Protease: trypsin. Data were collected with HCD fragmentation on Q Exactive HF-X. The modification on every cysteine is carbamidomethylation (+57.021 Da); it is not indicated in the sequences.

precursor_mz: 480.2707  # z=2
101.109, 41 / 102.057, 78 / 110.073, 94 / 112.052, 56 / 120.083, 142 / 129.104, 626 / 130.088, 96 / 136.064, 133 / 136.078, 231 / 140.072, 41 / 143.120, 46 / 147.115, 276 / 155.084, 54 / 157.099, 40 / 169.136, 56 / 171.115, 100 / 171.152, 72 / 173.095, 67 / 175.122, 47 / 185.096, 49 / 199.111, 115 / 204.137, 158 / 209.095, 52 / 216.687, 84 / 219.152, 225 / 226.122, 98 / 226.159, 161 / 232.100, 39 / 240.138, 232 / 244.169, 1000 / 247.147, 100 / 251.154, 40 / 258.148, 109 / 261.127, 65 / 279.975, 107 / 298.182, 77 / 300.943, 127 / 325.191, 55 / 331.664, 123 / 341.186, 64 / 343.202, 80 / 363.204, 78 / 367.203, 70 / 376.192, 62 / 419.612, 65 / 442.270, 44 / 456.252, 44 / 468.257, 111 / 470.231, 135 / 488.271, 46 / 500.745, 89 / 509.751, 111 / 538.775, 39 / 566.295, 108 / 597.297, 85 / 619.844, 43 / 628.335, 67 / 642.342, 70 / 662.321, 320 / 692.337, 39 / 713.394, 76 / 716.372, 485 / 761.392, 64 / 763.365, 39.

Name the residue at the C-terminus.
Lysine (K).

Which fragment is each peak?
ion	m/z
y1 +K	147.115
y2 +P	244.169
y4 +PD	456.252
y6 +EK	713.394
b2 +FV	247.147
b3 +E	376.192
b6 +KPD	716.372
y1-H2O	129.104
y1-NH3	130.088
y2-H2O	226.159
y3-H2O	341.186
a2	219.152
internal EKPD	470.231
imm(K)	101.109
imm(E)	102.057
imm(F)	120.083

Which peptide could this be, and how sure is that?
FVEKPDPK (confident, 98%)

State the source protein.
UTP--glucose-1-phosphate uridylyltransferase (galU, A0A2R7ZYQ2, Carnobacterium divergens), residues 188 to 195.

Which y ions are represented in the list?
y1, y2, y4 and y6.

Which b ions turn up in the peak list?
b2, b3 and b6.